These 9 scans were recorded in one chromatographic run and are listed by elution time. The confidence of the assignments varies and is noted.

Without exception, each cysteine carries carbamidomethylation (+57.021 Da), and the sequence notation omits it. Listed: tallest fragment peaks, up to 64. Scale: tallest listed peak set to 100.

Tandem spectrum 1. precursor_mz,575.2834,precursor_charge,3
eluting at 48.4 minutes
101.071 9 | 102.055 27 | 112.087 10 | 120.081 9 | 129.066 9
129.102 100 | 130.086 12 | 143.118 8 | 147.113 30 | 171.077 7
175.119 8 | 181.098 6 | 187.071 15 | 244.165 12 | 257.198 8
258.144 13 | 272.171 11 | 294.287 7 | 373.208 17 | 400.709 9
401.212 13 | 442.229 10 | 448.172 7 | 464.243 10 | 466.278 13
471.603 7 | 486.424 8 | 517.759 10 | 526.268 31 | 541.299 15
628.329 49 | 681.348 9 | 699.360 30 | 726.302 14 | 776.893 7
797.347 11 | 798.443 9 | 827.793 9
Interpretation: KKLGAGEGGEASVS[+79.9663]PEK
Est. probability: 0.99
Order not fixed by the main ion series: L3-G9, S12-S14, P15-E16
Annotated peaks:
101.071 9 GA-CO internal | 102.055 27 imm(E) | 112.087 10 unknown | 120.081 9 unknown | 129.066 9 GA internal
129.102 100 b2^2+ | 130.086 12 y1-NH3 | 143.118 8 unknown | 147.113 30 y1 | 171.077 7 unknown
175.119 8 unknown | 181.098 6 unknown | 187.071 15 GE internal | 244.165 12 unknown | 257.198 8 b2
258.144 13 y2-H2O | 272.171 11 unknown | 294.287 7 unknown | 373.208 17 y3 | 400.709 9 unknown
401.212 13 unknown | 442.229 10 y4-H3PO4 | 448.172 7 unknown | 464.243 10 b10^2+ | 466.278 13 unknown
471.603 7 unknown | 486.424 8 unknown | 517.759 10 unknown | 526.268 31 unknown | 541.299 15 y5-H3PO4
628.329 49 y6-H3PO4 | 681.348 9 unknown | 699.360 30 y7-H3PO4 | 726.302 14 y6 | 776.893 7 unknown
797.347 11 y7 | 798.443 9 b9 | 827.793 9 unknown

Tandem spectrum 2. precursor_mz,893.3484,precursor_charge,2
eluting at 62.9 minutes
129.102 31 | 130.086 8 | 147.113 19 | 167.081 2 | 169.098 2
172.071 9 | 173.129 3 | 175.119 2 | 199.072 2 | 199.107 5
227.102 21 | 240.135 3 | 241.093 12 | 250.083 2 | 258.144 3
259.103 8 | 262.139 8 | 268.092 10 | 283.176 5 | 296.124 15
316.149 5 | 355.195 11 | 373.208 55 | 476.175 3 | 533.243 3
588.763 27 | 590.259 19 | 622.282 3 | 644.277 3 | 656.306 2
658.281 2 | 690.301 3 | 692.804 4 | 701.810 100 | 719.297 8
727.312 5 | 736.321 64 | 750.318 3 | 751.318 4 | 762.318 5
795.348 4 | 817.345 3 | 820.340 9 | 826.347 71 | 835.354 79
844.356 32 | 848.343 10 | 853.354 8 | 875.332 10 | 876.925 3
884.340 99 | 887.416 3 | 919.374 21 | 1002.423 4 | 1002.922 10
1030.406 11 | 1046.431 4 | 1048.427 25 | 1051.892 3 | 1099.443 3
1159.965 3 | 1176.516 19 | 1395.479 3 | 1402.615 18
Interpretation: ESS[+79.9663]PEKEAEEGCPEK
Est. probability: 0.98
Order not fixed by the main ion series: E1-S3, P4-E5, P13-E14
Annotated peaks:
129.102 31 y1-H2O | 130.086 8 y1-NH3 | 147.113 19 y1 | 167.081 2 unknown | 169.098 2 unknown
172.071 9 unknown | 173.129 3 unknown | 175.119 2 unknown | 199.072 2 b2-H2O | 199.107 5 PE-CO internal
227.102 21 PE internal | 240.135 3 unknown | 241.093 12 unknown | 250.083 2 unknown | 258.144 3 y2-H2O
259.103 8 unknown | 262.139 8 unknown | 268.092 10 unknown | 283.176 5 unknown | 296.124 15 unknown
316.149 5 unknown | 355.195 11 y3-H2O | 373.208 55 y3 | 476.175 3 unknown | 533.243 3 y4
588.763 27 y10^2+ | 590.259 19 y5 | 622.282 3 unknown | 644.277 3 y11-H2O^2+ | 656.306 2 unknown
658.281 2 unknown | 690.301 3 unknown | 692.804 4 y12-H2O^2+ | 701.810 100 y12^2+ | 719.297 8 y6
727.312 5 unknown | 736.321 64 y13-H3PO4^2+ | 750.318 3 unknown | 751.318 4 unknown | 762.318 5 unknown
795.348 4 unknown | 817.345 3 unknown | 820.340 9 unknown | 826.347 71 unknown | 835.354 79 unknown
844.356 32 p-H3PO4^2+ | 848.343 10 y7 | 853.354 8 unknown | 875.332 10 unknown | 876.925 3 unknown
884.340 99 p-H2O^2+ | 887.416 3 unknown | 919.374 21 y8 | 1002.423 4 unknown | 1002.922 10 unknown
1030.406 11 y9-H2O | 1046.431 4 unknown | 1048.427 25 y9 | 1051.892 3 unknown | 1099.443 3 unknown
1159.965 3 unknown | 1176.516 19 y10 | 1395.479 3 b12-H2O | 1402.615 18 y12

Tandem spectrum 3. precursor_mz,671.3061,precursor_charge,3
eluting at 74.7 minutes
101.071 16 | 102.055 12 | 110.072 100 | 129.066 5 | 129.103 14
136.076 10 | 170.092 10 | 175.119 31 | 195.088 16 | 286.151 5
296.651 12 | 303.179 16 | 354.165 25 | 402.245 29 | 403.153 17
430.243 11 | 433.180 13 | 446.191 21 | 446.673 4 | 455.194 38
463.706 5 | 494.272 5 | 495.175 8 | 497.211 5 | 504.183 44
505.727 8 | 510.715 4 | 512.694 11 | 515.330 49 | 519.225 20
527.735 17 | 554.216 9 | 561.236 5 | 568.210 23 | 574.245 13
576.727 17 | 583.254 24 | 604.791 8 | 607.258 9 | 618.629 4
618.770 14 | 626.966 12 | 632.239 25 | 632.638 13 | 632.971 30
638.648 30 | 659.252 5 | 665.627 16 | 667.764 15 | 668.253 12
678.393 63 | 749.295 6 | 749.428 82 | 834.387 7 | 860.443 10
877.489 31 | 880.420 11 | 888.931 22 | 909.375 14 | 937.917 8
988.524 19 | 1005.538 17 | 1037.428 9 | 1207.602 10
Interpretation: HGARTS[+79.9663]DSDQQAYLVQR
Est. probability: 0.70
Also possible: HGART[+79.9663]SDSDQQAYLVQR, 0.25
Localization is not certain.
Annotated peaks (best match):
101.071 16 imm(Q) | 102.055 12 unknown | 110.072 100 imm(H) | 129.066 5 GA internal | 129.103 14 unknown
136.076 10 imm(Y) | 170.092 10 unknown | 175.119 31 y1 | 195.088 16 b2 | 286.151 5 y2-NH3
296.651 12 b6-H3PO4^2+ | 303.179 16 y2 | 354.165 25 b7-H3PO4^2+ | 402.245 29 y3 | 403.153 17 b7^2+
430.243 11 unknown | 433.180 13 unknown | 446.191 21 unknown | 446.673 4 b8^2+ | 455.194 38 b9-H3PO4^2+
463.706 5 unknown | 494.272 5 unknown | 495.175 8 b9-H2O^2+ | 497.211 5 unknown | 504.183 44 b9^2+
505.727 8 unknown | 510.715 4 unknown | 512.694 11 unknown | 515.330 49 y4 | 519.225 20 b10-H3PO4^2+
527.735 17 unknown | 554.216 9 unknown | 561.236 5 unknown | 568.210 23 b10^2+ | 574.245 13 unknown
576.727 17 unknown | 583.254 24 b11-H3PO4^2+ | 604.791 8 unknown | 607.258 9 unknown | 618.629 4 unknown
618.770 14 b12-H3PO4^2+ | 626.966 12 unknown | 632.239 25 b11^2+ | 632.638 13 unknown | 632.971 30 unknown
638.648 30 p-H3PO4^3+ | 659.252 5 b12-NH3^2+ | 665.627 16 p-NH3^3+ | 667.764 15 b12^2+ | 668.253 12 unknown
678.393 63 y5 | 749.295 6 b13^2+ | 749.428 82 y6 | 834.387 7 unknown | 860.443 10 unknown
877.489 31 y7 | 880.420 11 unknown | 888.931 22 y16-H3PO4^2+ | 909.375 14 b9-H3PO4 | 937.917 8 y16^2+
988.524 19 y8-NH3 | 1005.538 17 y8 | 1037.428 9 b10-H3PO4 | 1207.602 10 y10

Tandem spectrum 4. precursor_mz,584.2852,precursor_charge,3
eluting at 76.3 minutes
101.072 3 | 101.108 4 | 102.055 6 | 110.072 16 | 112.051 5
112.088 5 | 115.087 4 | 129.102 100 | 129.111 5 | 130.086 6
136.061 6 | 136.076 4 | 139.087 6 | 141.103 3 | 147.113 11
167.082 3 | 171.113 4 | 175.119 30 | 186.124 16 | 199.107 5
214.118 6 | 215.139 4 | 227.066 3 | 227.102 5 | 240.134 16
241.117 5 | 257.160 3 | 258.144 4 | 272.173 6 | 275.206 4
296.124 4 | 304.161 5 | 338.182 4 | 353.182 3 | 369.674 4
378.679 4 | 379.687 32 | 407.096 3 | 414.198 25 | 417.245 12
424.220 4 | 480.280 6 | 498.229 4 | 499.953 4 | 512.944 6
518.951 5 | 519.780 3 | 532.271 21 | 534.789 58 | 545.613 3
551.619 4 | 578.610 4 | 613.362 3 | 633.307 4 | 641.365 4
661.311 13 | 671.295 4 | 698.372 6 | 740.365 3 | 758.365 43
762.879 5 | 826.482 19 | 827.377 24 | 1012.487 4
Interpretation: KELQAAGKS[+79.9663]PEDLER
Est. probability: 0.99
Order not fixed by the main ion series: K1-E2, L3-A6
Annotated peaks:
101.072 3 imm(Q) | 101.108 4 a1 | 102.055 6 imm(E) | 110.072 16 unknown | 112.051 5 unknown
112.088 5 imm(R-NH3) | 115.087 4 unknown | 129.102 100 unknown | 129.111 5 unknown | 130.086 6 unknown
136.061 6 unknown | 136.076 4 unknown | 139.087 6 unknown | 141.103 3 unknown | 147.113 11 unknown
167.082 3 unknown | 171.113 4 unknown | 175.119 30 y1 | 186.124 16 GK internal | 199.107 5 PE-CO internal
214.118 6 unknown | 215.139 4 unknown | 227.066 3 unknown | 227.102 5 PE internal | 240.134 16 b2-H2O
241.117 5 b2-NH3 | 257.160 3 AGK internal | 258.144 4 b2 | 272.173 6 unknown | 275.206 4 unknown
296.124 4 unknown | 304.161 5 y2 | 338.182 4 unknown | 353.182 3 unknown | 369.674 4 unknown
378.679 4 unknown | 379.687 32 y6^2+ | 407.096 3 unknown | 414.198 25 y7-H3PO4^2+ | 417.245 12 y3
424.220 4 unknown | 480.280 6 unknown | 498.229 4 unknown | 499.953 4 unknown | 512.944 6 unknown
518.951 5 unknown | 519.780 3 unknown | 532.271 21 y4 | 534.789 58 unknown | 545.613 3 unknown
551.619 4 p-H3PO4^3+ | 578.610 4 p-NH3^3+ | 613.362 3 a6 | 633.307 4 unknown | 641.365 4 b6
661.311 13 y5 | 671.295 4 unknown | 698.372 6 b7 | 740.365 3 y6-H2O | 758.365 43 y6
762.879 5 y14-H3PO4^2+ | 826.482 19 b8 | 827.377 24 y7-H3PO4 | 1012.487 4 unknown

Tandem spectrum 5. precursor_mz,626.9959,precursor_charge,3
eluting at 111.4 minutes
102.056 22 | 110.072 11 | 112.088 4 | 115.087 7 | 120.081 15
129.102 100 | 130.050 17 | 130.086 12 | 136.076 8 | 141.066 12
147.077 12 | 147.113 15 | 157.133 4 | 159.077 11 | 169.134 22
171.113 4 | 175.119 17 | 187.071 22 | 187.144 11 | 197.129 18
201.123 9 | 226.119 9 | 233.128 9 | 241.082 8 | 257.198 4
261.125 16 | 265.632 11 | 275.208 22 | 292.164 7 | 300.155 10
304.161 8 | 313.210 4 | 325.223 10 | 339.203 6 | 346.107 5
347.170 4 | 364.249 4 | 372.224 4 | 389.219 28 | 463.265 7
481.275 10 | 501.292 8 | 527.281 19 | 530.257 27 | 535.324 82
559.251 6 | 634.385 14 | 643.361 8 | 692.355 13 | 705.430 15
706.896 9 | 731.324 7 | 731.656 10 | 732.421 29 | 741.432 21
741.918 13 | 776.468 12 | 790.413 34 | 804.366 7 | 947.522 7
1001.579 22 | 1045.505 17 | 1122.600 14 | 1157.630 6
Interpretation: ADIPVKSS[+79.9663]PQAAVPYKK
Est. probability: 0.80
Also possible: ADIPVKS[+79.9663]SPQAAVPYKK, 0.20
Localization is not certain.
Annotated peaks (best match):
102.056 22 unknown | 110.072 11 unknown | 112.088 4 unknown | 115.087 7 unknown | 120.081 15 unknown
129.102 100 y1-H2O | 130.050 17 unknown | 130.086 12 y1-NH3 | 136.076 8 imm(Y) | 141.066 12 unknown
147.077 12 unknown | 147.113 15 y1 | 157.133 4 unknown | 159.077 11 a2 | 169.134 22 unknown
171.113 4 unknown | 175.119 17 unknown | 187.071 22 b2 | 187.144 11 unknown | 197.129 18 unknown
201.123 9 unknown | 226.119 9 unknown | 233.128 9 unknown | 241.082 8 unknown | 257.198 4 y2-H2O
261.125 16 unknown | 265.632 11 unknown | 275.208 22 y2 | 292.164 7 unknown | 300.155 10 b3
304.161 8 unknown | 313.210 4 unknown | 325.223 10 PVK internal | 339.203 6 AAVP internal | 346.107 5 unknown
347.170 4 unknown | 364.249 4 unknown | 372.224 4 unknown | 389.219 28 PYK internal | 463.265 7 unknown
481.275 10 unknown | 501.292 8 y9^2+ | 527.281 19 y14^3+ | 530.257 27 unknown | 535.324 82 y4
559.251 6 unknown | 634.385 14 unknown | 643.361 8 y12-H3PO4^2+ | 692.355 13 y12^2+ | 705.430 15 y6
706.896 9 unknown | 731.324 7 unknown | 731.656 10 unknown | 732.421 29 unknown | 741.432 21 y14-H3PO4^2+
741.918 13 unknown | 776.468 12 y7 | 790.413 34 y14^2+ | 804.366 7 unknown | 947.522 7 unknown
1001.579 22 y9 | 1045.505 17 unknown | 1122.600 14 unknown | 1157.630 6 y11-H3PO4

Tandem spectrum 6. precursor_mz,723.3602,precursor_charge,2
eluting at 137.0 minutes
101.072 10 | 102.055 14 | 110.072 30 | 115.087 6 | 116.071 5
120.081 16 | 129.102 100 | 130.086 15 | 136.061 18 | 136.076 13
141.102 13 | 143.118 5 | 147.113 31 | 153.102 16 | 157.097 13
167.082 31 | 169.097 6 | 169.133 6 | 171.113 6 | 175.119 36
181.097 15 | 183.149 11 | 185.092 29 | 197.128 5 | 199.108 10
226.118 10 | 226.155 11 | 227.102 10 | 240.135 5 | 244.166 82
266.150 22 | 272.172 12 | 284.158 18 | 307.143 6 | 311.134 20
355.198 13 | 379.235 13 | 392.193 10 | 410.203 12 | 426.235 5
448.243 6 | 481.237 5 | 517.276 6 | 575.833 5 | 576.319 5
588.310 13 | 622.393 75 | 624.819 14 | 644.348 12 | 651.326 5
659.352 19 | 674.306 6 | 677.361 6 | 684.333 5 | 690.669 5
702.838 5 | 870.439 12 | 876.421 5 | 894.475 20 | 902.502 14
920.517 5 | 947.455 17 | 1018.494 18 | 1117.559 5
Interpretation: GSPSVAASS[+79.9663]PPAIPK
Est. probability: 0.65
Also possible: GSPSVAAS[+79.9663]SPPAIPK, 0.20
Localization is not certain.
Annotated peaks (best match):
101.072 10 unknown | 102.055 14 unknown | 110.072 30 unknown | 115.087 6 unknown | 116.071 5 unknown
120.081 16 unknown | 129.102 100 y1-H2O | 130.086 15 y1-NH3 | 136.061 18 unknown | 136.076 13 unknown
141.102 13 unknown | 143.118 5 unknown | 147.113 31 y1 | 153.102 16 unknown | 157.097 13 unknown
167.082 31 unknown | 169.097 6 unknown | 169.133 6 unknown | 171.113 6 unknown | 175.119 36 unknown
181.097 15 unknown | 183.149 11 unknown | 185.092 29 unknown | 197.128 5 unknown | 199.108 10 unknown
226.118 10 unknown | 226.155 11 y2-H2O | 227.102 10 unknown | 240.135 5 unknown | 244.166 82 y2
266.150 22 PPA internal | 272.172 12 unknown | 284.158 18 PSV internal | 307.143 6 unknown | 311.134 20 b4-H2O
355.198 13 PSVA internal | 379.235 13 PPAI internal | 392.193 10 unknown | 410.203 12 b5-H2O | 426.235 5 PSVAA internal
448.243 6 unknown | 481.237 5 b6-H2O | 517.276 6 unknown | 575.833 5 unknown | 576.319 5 unknown
588.310 13 unknown | 622.393 75 y6 | 624.819 14 unknown | 644.348 12 unknown | 651.326 5 y13^2+
659.352 19 unknown | 674.306 6 unknown | 677.361 6 unknown | 684.333 5 unknown | 690.669 5 unknown
702.838 5 unknown | 870.439 12 unknown | 876.421 5 y8 | 894.475 20 unknown | 902.502 14 unknown
920.517 5 y10-H3PO4 | 947.455 17 y9 | 1018.494 18 y10 | 1117.559 5 y11

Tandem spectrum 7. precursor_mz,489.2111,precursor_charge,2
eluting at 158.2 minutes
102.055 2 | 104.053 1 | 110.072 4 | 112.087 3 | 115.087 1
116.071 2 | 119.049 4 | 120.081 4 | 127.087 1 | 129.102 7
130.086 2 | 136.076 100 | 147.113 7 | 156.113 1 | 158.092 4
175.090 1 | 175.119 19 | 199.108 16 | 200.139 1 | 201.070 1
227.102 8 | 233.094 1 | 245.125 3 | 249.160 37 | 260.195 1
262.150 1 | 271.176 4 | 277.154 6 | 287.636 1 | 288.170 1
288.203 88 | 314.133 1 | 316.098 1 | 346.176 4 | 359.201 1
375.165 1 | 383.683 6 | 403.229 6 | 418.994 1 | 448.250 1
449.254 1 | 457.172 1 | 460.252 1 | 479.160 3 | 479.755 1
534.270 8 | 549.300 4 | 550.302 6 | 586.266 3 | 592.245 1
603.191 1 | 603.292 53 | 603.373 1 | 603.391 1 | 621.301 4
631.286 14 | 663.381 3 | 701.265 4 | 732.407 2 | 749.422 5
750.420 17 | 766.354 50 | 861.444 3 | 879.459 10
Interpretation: LYS[+79.9663]MDLR
Est. probability: 0.99
Order not fixed by the main ion series: L1-Y2
Annotated peaks:
102.055 2 unknown | 104.053 1 imm(M) | 110.072 4 unknown | 112.087 3 imm(R-NH3) | 115.087 1 unknown
116.071 2 unknown | 119.049 4 unknown | 120.081 4 unknown | 127.087 1 unknown | 129.102 7 unknown
130.086 2 unknown | 136.076 100 imm(Y) | 147.113 7 unknown | 156.113 1 unknown | 158.092 4 y1-NH3
175.090 1 unknown | 175.119 19 y1 | 199.108 16 unknown | 200.139 1 unknown | 201.070 1 unknown
227.102 8 unknown | 233.094 1 unknown | 245.125 3 unknown | 249.160 37 a2 | 260.195 1 unknown
262.150 1 unknown | 271.176 4 y2-NH3 | 277.154 6 b2 | 287.636 1 unknown | 288.170 1 unknown
288.203 88 y2 | 314.133 1 unknown | 316.098 1 unknown | 346.176 4 b3-H3PO4 | 359.201 1 unknown
375.165 1 unknown | 383.683 6 y6-H3PO4^2+ | 403.229 6 y3 | 418.994 1 unknown | 448.250 1 unknown
449.254 1 unknown | 457.172 1 unknown | 460.252 1 unknown | 479.160 3 unknown | 479.755 1 unknown
534.270 8 y4 | 549.300 4 unknown | 550.302 6 unknown | 586.266 3 unknown | 592.245 1 b5-H3PO4
603.191 1 unknown | 603.292 53 y5-H3PO4 | 603.373 1 unknown | 603.391 1 unknown | 621.301 4 unknown
631.286 14 unknown | 663.381 3 unknown | 701.265 4 y5 | 732.407 2 unknown | 749.422 5 unknown
750.420 17 unknown | 766.354 50 y6-H3PO4 | 861.444 3 unknown | 879.459 10 unknown

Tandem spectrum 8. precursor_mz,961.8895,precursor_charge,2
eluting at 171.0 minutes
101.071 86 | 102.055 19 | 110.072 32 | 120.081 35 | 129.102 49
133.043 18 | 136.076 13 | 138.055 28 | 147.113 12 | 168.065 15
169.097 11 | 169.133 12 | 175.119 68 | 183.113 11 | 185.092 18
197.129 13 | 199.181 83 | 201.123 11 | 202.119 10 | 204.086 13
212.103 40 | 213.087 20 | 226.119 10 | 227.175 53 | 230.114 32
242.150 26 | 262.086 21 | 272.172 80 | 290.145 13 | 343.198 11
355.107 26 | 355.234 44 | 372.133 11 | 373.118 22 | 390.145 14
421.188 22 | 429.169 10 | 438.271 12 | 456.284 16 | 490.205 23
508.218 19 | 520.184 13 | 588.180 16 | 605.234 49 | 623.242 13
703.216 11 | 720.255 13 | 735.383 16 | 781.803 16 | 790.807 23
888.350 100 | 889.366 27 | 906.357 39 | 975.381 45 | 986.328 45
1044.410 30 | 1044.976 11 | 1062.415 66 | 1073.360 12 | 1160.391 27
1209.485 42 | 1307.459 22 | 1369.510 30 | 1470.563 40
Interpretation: LLQTCFSSPADDS[+79.9663]MDR
Est. probability: 0.99
Order not fixed by the main ion series: P9-D11
Annotated peaks:
101.071 86 imm(Q) | 102.055 19 unknown | 110.072 32 unknown | 120.081 35 imm(F) | 129.102 49 unknown
133.043 18 imm(C(cam)) | 136.076 13 unknown | 138.055 28 unknown | 147.113 12 unknown | 168.065 15 unknown
169.097 11 PA internal | 169.133 12 unknown | 175.119 68 y1 | 183.113 11 unknown | 185.092 18 SP internal
197.129 13 unknown | 199.181 83 a2 | 201.123 11 unknown | 202.119 10 QT-CO internal | 204.086 13 unknown
212.103 40 QT-H2O internal | 213.087 20 unknown | 226.119 10 unknown | 227.175 53 b2 | 230.114 32 QT internal
242.150 26 LQ internal | 262.086 21 TC internal | 272.172 80 unknown | 290.145 13 y2 | 343.198 11 LQT internal
355.107 26 unknown | 355.234 44 b3 | 372.133 11 QTC-H2O internal | 373.118 22 unknown | 390.145 14 QTC internal
421.188 22 y3 | 429.169 10 unknown | 438.271 12 b4-H2O | 456.284 16 b4 | 490.205 23 y4-H3PO4
508.218 19 unknown | 520.184 13 unknown | 588.180 16 y4 | 605.234 49 y5-H3PO4 | 623.242 13 unknown
703.216 11 y5 | 720.255 13 y6-H3PO4 | 735.383 16 unknown | 781.803 16 unknown | 790.807 23 unknown
888.350 100 y8-H3PO4 | 889.366 27 unknown | 906.357 39 unknown | 975.381 45 y9-H3PO4 | 986.328 45 y8
1044.410 30 unknown | 1044.976 11 unknown | 1062.415 66 y10-H3PO4 | 1073.360 12 y9 | 1160.391 27 y10
1209.485 42 y11-H3PO4 | 1307.459 22 y11 | 1369.510 30 y12-H3PO4 | 1470.563 40 y13-H3PO4

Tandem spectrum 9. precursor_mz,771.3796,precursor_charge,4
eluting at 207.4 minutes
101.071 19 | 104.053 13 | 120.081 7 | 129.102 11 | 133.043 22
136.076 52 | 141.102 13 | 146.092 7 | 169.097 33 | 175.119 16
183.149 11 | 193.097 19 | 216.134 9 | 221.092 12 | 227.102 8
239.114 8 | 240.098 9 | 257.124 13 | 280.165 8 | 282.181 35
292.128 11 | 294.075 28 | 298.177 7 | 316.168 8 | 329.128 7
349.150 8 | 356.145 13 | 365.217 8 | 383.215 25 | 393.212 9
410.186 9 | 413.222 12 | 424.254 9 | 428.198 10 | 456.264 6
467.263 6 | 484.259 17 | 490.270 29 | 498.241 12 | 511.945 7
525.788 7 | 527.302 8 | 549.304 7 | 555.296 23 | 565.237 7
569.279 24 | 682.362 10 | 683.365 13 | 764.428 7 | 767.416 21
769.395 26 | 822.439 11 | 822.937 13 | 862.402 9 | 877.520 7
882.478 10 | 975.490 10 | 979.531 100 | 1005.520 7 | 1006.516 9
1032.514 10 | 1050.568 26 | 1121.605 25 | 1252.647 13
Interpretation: SKS[+79.9663]LS[+79.9663]PSLLGYQQPALMAAPLSLADAHR
Est. probability: 0.60
Also possible: SKSLS[+79.9663]PS[+79.9663]LLGYQQPALMAAPLSLADAHR, 0.15; SKS[+79.9663]LSPS[+79.9663]LLGYQQPALMAAPLSLADAHR, 0.10; S[+79.9663]KSLS[+79.9663]PSLLGYQQPALMAAPLSLADAHR, 0.05
Localization is not certain.
Annotated peaks (best match):
101.071 19 imm(Q) | 104.053 13 imm(M) | 120.081 7 unknown | 129.102 11 unknown | 133.043 22 unknown
136.076 52 imm(Y) | 141.102 13 PA-CO internal | 146.092 7 unknown | 169.097 33 PA internal | 175.119 16 y1
183.149 11 unknown | 193.097 19 GY-CO internal | 216.134 9 b2 | 221.092 12 GY internal | 227.102 8 unknown
239.114 8 unknown | 240.098 9 b4-NH3^2+ | 257.124 13 QQ internal | 280.165 8 PSL-H2O internal | 282.181 35 PAL internal
292.128 11 YQ internal | 294.075 28 unknown | 298.177 7 PSL internal | 316.168 8 ALM internal | 329.128 7 unknown
349.150 8 GYQ internal | 356.145 13 unknown | 365.217 8 unknown | 383.215 25 y3 | 393.212 9 unknown
410.186 9 unknown | 413.222 12 PALM internal | 424.254 9 unknown | 428.198 10 unknown | 456.264 6 unknown
467.263 6 unknown | 484.259 17 PALMA internal | 490.270 29 y9^2+ | 498.241 12 y4 | 511.945 7 y15^3+
525.788 7 y10^2+ | 527.302 8 unknown | 549.304 7 unknown | 555.296 23 PALMAA internal | 565.237 7 b5-H3PO4
569.279 24 y5 | 682.362 10 y6 | 683.365 13 y13^2+ | 764.428 7 unknown | 767.416 21 y15^2+
769.395 26 y7 | 822.439 11 y16-H2O^2+ | 822.937 13 y16-NH3^2+ | 862.402 9 b8-H3PO4 | 877.520 7 unknown
882.478 10 y8 | 975.490 10 b9-H3PO4 | 979.531 100 y9 | 1005.520 7 y19^2+ | 1006.516 9 unknown
1032.514 10 b10-H3PO4 | 1050.568 26 y10 | 1121.605 25 y11 | 1252.647 13 y12

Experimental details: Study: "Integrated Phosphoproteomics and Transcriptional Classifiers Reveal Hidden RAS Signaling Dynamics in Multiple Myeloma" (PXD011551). The biological source of the sample is Homo sapiens. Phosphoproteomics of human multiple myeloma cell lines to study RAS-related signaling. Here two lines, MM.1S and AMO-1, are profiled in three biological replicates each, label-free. Sample details: health: multiple myeloma; strain: MM.1S; extract: phosphopeptide enrichment (Fe3+-IMAC). The digest was prepared with trypsin. The measurements used Q Exactive Plus as the mass spectrometer and HCD for fragmentation.